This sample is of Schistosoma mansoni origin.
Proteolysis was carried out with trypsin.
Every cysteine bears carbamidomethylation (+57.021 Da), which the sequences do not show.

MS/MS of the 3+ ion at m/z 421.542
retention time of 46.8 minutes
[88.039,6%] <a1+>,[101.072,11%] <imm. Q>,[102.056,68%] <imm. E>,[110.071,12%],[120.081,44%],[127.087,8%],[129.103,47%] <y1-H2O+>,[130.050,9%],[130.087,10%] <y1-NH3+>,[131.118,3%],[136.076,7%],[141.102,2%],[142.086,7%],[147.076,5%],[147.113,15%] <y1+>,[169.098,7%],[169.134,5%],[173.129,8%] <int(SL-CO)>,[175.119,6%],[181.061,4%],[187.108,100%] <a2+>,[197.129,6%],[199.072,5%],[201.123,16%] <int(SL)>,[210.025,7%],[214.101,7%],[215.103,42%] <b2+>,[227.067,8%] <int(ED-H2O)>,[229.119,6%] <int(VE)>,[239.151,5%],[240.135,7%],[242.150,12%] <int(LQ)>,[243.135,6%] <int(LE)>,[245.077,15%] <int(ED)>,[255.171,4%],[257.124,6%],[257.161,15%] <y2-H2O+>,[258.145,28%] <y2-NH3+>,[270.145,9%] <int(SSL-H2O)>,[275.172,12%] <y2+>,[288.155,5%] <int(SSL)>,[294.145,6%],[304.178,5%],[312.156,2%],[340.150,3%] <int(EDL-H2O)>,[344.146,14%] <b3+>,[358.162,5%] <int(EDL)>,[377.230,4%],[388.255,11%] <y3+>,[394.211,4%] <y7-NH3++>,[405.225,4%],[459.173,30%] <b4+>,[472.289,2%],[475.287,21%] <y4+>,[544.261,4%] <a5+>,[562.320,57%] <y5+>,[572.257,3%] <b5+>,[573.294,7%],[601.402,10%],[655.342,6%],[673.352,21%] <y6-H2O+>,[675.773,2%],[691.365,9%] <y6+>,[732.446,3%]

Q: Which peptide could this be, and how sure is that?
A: DVEDLESSLQK
Est. probability: 99%
Alternatives: none close

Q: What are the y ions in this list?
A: y1, y2, y3, y4, y5 and y6.

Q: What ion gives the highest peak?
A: m/z 187.108 is identified as a2+, representing the first 2 residues (DV), charge 1+, minus CO.

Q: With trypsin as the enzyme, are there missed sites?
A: Missed sites: 0.